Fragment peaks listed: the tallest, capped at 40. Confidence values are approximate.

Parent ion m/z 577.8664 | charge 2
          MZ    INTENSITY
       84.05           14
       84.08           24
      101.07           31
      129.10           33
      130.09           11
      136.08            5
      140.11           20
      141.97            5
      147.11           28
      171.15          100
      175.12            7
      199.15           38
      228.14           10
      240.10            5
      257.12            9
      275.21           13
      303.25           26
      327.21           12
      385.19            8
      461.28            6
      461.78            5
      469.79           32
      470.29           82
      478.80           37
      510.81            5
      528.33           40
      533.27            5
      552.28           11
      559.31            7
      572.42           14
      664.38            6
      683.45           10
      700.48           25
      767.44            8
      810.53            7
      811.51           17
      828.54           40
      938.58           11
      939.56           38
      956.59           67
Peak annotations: 84.05 = imm(Q-17) | 84.08 = imm(K-17) | 101.07 = imm(Q) | 129.10 = y1-18 | 130.09 = y1-17 | 147.11 = y1 | 171.15 = a2 | 199.15 = b2 | 228.14 = VQ internal | 257.12 = QQ internal | 275.21 = y2 | 327.21 = b3 | 385.19 = QQQ internal | 470.29 = y7-17(2+) | 478.80 = y7(2+) | 528.33 = y8(2+) | 572.42 = y4 | 683.45 = y5-17 | 700.48 = y5 | 767.44 = b6 | 811.51 = y6-17 | 828.54 = y6 | 939.56 = y7-17 | 956.59 = y7
Peptide call: VVQQQK[Propionyl]LKK - 0.90
Mods: propionylation on K6
Calculated mass: 1153.7183 Da
Precursor mass error: -0.0 ppm
Explained intensity: 81%
Cleavages seen: 8 of 8
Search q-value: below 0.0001
From protein: Leydig cell tumor 10 kDa protein homolog (C19orf53, Q9UNZ5)
Residues: 43-51
Protein's organism: Homo sapiens
Measured neutral mass: 1153.718 Da
Residues the ladder does not order: none

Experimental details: Taxon: Homo sapiens. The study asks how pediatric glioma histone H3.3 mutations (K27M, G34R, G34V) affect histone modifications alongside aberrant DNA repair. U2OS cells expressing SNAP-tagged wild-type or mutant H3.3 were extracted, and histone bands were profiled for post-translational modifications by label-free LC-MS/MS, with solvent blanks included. Experimental condition: strain: U2OS; material: cells (histone gel bands from total extract). enzyme=trypsin. How were the spectra acquired? On Q Exactive HF, using HCD.